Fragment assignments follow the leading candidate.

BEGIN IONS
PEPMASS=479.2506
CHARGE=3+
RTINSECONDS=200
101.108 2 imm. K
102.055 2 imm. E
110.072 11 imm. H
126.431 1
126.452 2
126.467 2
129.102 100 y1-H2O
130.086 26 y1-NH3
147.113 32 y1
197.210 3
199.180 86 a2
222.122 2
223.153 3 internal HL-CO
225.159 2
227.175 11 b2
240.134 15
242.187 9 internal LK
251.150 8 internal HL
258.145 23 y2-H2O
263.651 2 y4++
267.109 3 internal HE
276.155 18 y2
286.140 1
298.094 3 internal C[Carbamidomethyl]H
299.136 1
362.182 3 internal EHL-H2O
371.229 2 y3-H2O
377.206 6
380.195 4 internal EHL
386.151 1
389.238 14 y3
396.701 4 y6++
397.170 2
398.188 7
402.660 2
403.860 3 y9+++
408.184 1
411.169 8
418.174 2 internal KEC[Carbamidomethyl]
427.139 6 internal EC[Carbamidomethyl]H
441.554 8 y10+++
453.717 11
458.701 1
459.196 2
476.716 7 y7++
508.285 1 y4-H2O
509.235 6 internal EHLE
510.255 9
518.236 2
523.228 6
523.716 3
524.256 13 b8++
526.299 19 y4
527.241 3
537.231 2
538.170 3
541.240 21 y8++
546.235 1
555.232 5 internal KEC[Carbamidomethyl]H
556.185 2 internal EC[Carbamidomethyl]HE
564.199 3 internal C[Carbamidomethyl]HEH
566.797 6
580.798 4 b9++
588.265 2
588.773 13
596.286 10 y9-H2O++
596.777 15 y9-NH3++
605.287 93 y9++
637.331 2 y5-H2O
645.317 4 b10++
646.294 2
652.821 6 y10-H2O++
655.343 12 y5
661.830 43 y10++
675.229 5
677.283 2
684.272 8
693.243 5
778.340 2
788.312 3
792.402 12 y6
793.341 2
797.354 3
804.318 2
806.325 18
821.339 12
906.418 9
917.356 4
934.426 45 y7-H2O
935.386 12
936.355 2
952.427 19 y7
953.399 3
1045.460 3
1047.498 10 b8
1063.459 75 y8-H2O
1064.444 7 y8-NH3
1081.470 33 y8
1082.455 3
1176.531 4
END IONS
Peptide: LLKEC[Carbamidomethyl]HEHLEK
Posterior probability: 99%
Modified residues: carbamidomethylation on C5
Chemical formula: C62H102N18O19S
Calculated mass: 1434.7289 Da
Share of listed intensity explained: 79%
Bonds covered: 10 of 10
From protein: 4-hydroxyphenylpyruvate dioxygenase (SMACR_02511, A0A8S8ZMY4)
Order taken from the database: none

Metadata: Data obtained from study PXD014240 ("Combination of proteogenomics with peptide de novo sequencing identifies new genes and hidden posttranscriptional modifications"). The specimen is from Sordaria macrospora. Recorded for this sample: strain: R19027 (wild type); genotype: wild type; genome: PRJNA391581; material: mycelium; time: 7 days; medium: BMM liquid medium; method: trypsin digestion, pH 8. Enzyme used for proteolysis: trypsin.